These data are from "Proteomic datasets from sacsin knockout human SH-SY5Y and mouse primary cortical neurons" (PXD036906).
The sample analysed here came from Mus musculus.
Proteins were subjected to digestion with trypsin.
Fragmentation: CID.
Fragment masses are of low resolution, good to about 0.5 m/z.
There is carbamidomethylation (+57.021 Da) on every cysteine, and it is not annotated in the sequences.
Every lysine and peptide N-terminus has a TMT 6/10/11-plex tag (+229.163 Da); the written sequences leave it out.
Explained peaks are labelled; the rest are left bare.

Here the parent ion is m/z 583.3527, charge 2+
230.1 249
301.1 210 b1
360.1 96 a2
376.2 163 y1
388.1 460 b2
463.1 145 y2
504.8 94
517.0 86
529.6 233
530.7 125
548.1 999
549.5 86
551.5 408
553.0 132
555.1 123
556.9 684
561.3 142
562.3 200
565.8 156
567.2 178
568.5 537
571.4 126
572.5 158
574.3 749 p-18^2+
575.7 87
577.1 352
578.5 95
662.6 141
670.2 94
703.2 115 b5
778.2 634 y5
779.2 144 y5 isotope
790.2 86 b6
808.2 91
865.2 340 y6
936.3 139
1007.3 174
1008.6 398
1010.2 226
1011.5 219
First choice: ASPAFSK
Confidence: likely
Close rivals: none